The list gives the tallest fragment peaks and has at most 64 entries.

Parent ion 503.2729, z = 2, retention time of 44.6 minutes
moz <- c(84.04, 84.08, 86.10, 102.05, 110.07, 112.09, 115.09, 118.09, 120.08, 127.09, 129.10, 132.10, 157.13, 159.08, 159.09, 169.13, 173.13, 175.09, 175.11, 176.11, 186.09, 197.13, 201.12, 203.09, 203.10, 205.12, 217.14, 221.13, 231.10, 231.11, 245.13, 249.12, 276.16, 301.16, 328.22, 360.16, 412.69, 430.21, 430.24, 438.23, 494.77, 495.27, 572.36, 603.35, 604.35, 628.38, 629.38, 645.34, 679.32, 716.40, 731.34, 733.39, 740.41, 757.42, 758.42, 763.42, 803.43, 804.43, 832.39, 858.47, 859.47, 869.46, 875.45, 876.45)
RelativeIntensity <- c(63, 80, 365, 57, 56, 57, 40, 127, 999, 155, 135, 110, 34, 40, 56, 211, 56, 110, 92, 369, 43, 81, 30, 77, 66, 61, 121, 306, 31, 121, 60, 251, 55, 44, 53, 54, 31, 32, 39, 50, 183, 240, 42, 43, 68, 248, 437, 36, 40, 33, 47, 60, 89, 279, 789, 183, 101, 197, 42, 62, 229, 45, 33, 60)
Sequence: FTEGSRPVL (prob. 99%)
Monoisotopic mass: 1004.5291 Da; Explained intensity: 37%; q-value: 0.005; Source protein: UDP-glucuronosyltransferase 3A2 (UGT3A2, Q3SY77); Residues: 229-237; Protein's organism: Homo sapiens; Precursor neutral mass: 1004.531 Da
Fragment annotation: 84.04 = immonium E-H2O, 86.10 = immonium L/I, 102.05 = immonium E, 112.09 = immonium R-NH3, 120.08 = immonium F, 132.10 = y1+, 221.13 = a2+, 231.11 = b2-H2O+, 249.12 = b2+, 301.16 = internal-GSR, 328.22 = y3+, 360.16 = b3-H2O+, 430.21 = internal-EGSR, 628.38 = y6+, 757.42 = y7+, 858.47 = y8+

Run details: Species: Homo sapiens. Experimental condition: run type: fraction series; strain: SK-N-MC expressing HLA-A*02:01; material: cells; health: Ewing sarcoma; treatment: interferon gamma; dose: 100 IU/mL; time: 24 h; extract: HLA class I peptides (bb7.2 immunoprecipitation); fraction: 6. The spectra come from peptides that were not subjected to protease digestion. MS instrument: Orbitrap Fusion | fragmentation: HCD.